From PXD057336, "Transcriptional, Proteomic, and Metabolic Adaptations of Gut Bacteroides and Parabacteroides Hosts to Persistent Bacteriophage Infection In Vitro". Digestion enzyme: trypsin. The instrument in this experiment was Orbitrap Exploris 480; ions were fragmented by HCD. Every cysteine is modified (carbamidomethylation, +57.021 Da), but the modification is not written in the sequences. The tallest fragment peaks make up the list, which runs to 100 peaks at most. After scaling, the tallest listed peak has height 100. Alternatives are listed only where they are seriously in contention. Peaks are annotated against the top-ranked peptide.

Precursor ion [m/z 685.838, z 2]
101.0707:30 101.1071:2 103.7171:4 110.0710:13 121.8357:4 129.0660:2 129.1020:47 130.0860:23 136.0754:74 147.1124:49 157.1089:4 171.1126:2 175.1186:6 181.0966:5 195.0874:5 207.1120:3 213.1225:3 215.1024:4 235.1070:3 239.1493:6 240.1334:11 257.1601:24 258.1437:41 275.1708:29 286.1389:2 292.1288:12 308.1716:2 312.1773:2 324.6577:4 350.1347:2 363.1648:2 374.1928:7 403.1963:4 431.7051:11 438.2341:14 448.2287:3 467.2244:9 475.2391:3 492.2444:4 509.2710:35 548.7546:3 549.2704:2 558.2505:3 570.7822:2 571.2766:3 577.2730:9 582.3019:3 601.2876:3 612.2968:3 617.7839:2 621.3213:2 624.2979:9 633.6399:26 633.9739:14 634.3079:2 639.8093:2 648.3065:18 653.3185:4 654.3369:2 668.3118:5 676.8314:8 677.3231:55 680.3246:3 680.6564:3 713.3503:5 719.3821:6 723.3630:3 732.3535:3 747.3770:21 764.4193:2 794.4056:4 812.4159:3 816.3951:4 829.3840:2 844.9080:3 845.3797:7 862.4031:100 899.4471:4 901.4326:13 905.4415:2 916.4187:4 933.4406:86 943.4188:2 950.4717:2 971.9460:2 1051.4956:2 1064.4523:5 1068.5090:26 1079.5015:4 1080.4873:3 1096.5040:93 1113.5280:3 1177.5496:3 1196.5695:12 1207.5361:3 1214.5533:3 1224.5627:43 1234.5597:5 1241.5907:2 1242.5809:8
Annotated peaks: [(147.1124, "y(1) +K"), (275.1708, "y(2) +Q"), (438.2341, "y(3) +Y"), (509.2710, "y(4) +A"), (624.2979, "y(5) +D"), (723.3630, "y(6) +V"), (794.4056, "y(7) +A"), (1051.4956, "y(9) +QE"), (448.2287, "b(3) +RYQ"), (577.2730, "b(4) +E"), (648.3065, "b(5) +A"), (324.6577, "b(5)(2+)"), (747.3770, "b(6) +V"), (374.1928, "b(6)(2+)"), (862.4031, "b(7) +D"), (431.7051, "b(7)(2+)"), (933.4406, "b(8) +A"), (467.2244, "b(8)(2+)"), (1096.5040, "b(9) +Y"), (548.7546, "b(9)(2+)"), (1224.5627, "b(10) +Q"), (129.1020, "y(1)-18"), (130.0860, "y(1)-17"), (257.1601, "y(2)-18"), (258.1437, "y(2)-17"), (492.2444, "y(4)-17"), (905.4415, "y(8)-18"), (845.3797, "b(7)-17"), (916.4187, "b(8)-17"), (1207.5361, "b(10)-17"), (719.3821, "a(6)"), (1068.5090, "a(9)"), (1196.5695, "a(10)"), (676.8314, "precursor-18(2+)"), (677.3231, "precursor-17(2+)"), (171.1126, "internal AV"), (207.1120, "internal AY-28"), (215.1024, "internal VD"), (235.1070, "internal AY"), (286.1389, "internal AVD"), (292.1288, "internal YQ"), (350.1347, "internal DAY"), (363.1648, "internal AYQ"), (101.0707, "imm Q"), (101.1071, "imm K"), (136.0754, "imm Y")]
Possible sequences:
* RYQEAVDAYQK [99%]
Modifications: none
Chemical formula: C60H91N17O20
Calculated mass: 1369.6626 Da
Neutral mass: 1369.661 Da
Order not shown by the fragments: R1-Y2